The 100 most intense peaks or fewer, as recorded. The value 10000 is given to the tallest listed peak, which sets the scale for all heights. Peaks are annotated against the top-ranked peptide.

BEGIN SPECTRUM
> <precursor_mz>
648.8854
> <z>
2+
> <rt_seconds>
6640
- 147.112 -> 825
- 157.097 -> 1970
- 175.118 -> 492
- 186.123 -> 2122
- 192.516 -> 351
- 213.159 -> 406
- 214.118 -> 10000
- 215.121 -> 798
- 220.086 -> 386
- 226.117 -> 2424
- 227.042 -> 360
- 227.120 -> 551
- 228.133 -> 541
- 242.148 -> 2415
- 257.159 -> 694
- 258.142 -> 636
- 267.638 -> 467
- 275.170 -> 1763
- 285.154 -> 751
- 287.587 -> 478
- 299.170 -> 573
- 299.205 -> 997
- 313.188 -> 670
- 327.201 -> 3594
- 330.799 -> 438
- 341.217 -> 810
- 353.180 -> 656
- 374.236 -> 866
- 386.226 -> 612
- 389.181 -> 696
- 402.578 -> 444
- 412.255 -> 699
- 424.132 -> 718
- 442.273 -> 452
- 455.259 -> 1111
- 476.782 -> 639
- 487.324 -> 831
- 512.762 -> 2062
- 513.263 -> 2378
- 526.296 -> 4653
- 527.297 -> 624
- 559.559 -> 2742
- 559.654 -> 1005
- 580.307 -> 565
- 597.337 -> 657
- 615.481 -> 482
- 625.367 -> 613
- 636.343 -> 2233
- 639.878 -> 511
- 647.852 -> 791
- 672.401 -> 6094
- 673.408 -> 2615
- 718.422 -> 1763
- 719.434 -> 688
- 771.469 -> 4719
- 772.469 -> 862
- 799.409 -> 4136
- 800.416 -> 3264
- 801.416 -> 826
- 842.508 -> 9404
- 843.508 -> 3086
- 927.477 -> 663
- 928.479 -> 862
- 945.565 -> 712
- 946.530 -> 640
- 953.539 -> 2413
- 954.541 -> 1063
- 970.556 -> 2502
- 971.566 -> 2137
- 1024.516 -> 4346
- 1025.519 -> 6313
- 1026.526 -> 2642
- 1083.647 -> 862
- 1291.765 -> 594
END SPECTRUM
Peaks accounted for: 214.118 (b2) | 842.508 (y8) | 672.401 (y6) | 771.469 (y7) | 526.296 (b5) | 327.201 (b3) | 843.508 (y8 M+1) | 673.408 (y6 M+1) | 970.556 (y9) | 242.148 (internal LQ) | 953.539 (y9-NH3) | 971.566 (y9 M+1) | 186.123 (a2) | 157.097 (internal VG) | 275.170 (y2) | 455.259 (b4) | 954.541 (y9-NH3 M+1) | 299.205 (a3) | 374.236 (y3) | 1083.647 (y10) | 772.469 (y7 M+1) | 487.324 (y4) | 147.112 (y1) | 341.217 (internal VLQ) | 215.121 (b2 M+1) | 285.154 (internal VGQ) | 412.255 (internal VLQA) | 257.159 (y2-H2O) | 313.188 (internal LQA) | 258.142 (y2-NH3) | 527.297 (b5 M+1) | 625.367 (b6) | 299.170 (internal QAV) | 228.133 (internal VQ) | 639.878 (parent-H2O++) | 213.159 (internal VL)
Candidate sequences:
* (+43.01)-AVLQAVGQLVQK (confidence 0.99)
Error: +0.1 ppm
Share of listed intensity explained: 60%
Bonds covered: 9 of 11
Precursor neutral mass: 1295.756 Da

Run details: Species: Homo sapiens. Experimental condition: strain: NB4; material: cells; medium: RPMI-1640; method: label-free nanoLC-MS/MS, Q Exactive, Top10 HCD. Peptides were produced with trypsin as the protease. Fragmented using HCD.